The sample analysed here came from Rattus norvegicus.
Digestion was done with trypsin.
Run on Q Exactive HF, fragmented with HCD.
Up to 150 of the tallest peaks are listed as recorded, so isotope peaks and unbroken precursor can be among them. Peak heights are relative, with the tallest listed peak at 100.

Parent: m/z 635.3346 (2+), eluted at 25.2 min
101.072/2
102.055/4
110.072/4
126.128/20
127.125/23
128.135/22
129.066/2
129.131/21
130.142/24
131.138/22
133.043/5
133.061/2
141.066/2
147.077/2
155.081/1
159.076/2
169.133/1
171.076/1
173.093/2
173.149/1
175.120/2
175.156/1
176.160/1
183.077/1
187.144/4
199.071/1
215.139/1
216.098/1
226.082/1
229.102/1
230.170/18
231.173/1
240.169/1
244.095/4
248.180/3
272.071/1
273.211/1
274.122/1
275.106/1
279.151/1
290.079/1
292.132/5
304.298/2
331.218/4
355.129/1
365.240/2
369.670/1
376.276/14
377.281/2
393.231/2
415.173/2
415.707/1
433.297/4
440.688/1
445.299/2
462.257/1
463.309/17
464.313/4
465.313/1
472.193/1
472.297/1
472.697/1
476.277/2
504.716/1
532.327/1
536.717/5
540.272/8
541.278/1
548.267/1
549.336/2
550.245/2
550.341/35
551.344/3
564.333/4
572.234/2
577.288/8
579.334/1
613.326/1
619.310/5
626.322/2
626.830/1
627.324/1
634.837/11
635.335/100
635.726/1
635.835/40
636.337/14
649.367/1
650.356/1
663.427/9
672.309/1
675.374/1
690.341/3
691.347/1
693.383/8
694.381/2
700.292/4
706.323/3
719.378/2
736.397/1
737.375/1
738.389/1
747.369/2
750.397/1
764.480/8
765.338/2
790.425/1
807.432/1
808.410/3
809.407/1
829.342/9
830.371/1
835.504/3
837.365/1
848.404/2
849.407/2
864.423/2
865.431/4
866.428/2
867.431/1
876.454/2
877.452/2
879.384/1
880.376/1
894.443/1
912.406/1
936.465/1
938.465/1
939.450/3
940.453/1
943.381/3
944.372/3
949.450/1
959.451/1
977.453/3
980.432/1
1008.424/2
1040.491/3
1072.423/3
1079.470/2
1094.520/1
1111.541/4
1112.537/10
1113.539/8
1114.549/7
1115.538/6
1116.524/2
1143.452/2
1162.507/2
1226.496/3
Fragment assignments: {"376.276": "y1 +K(tmt)", "433.297": "y2 +G", "564.333": "y3 +M", "693.383": "y4 +E", "808.410": "y5 +D", "939.450": "y6 +M", "331.218": "b1 +(tmt)-T", "462.257": "b2 +M", "577.288": "b3 +D", "706.323": "b4 +E", "837.365": "b5 +M", "675.374": "y4-H2O", "626.322": "precursor-H2O^2+", "635.335": "precursor^2+", "102.055": "E immonium", "230.170": "intact tag", "126.128": "tag reporter", "127.125": "tag reporter", "128.135": "tag reporter", "129.131": "tag reporter", "130.142": "tag reporter", "131.138": "tag reporter", "231.173": "intact tag isotope", "377.281": "y1 isotope", "635.835": "precursor^2+ isotope", "636.337": "precursor^2+ 2nd isotope", "694.381": "y4 isotope", "809.407": "y5 isotope", "940.453": "y6 isotope"}
Assignment: (tmt)-TMDEMGK(tmt)
Match probability: 0.99
Lower-ranked matches: nothing close
Elemental formula: C47[13C]8H94N10[15N]2O17S2; Cleavages seen: 6 of 6; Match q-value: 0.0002; Protein match: Amine oxidase [flavin-containing] A (Maoa, P21396); Protein positions: 130-136; Measured neutral mass: 1268.655 Da; Order taken from the database: none